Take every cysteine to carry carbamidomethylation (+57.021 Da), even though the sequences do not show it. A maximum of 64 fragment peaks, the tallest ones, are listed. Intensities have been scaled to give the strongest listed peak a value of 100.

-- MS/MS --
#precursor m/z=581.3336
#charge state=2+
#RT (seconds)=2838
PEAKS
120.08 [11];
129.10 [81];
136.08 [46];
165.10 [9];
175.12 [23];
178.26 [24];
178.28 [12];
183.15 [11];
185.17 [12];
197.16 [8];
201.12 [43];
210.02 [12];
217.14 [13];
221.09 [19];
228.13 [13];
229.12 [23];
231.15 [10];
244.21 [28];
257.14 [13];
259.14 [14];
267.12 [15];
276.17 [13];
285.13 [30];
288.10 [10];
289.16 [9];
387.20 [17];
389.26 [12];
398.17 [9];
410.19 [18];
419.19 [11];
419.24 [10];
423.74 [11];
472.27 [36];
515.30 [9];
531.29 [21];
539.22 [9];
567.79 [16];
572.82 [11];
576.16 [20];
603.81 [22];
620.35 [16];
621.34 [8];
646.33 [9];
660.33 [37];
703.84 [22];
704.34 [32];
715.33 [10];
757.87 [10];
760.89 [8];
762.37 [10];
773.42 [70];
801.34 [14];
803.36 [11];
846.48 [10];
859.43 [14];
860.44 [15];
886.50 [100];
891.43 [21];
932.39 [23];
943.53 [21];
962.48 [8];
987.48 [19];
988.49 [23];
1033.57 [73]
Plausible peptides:
1) KFILEEINR [high, 99%]
PTMs: none
Theoretical neutral mass: 1160.6554 Da
Error: -2.3 ppm
From protein: Cytochrome P450 2C70 (Cyp2c70, Q91W64)
Protein positions: 241-249
Protein's organism: Mus musculus
Stretches of unproven order: E6-I7
Marked peaks: 120.08 = imm(F), 175.12 = y1, 257.14 = y4-H2O++, 259.14 = b2-NH3, 276.17 = b2, 289.16 = y2, 389.26 = b3, 531.29 = y4, 660.33 = y5, 773.42 = y6, 886.50 = y7, 1033.57 = y8

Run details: The sample under study is from Mus musculus. The protease used was trypsin. Fragmentation was carried out by HCD, with Orbitrap Fusion Lumos as the instrument.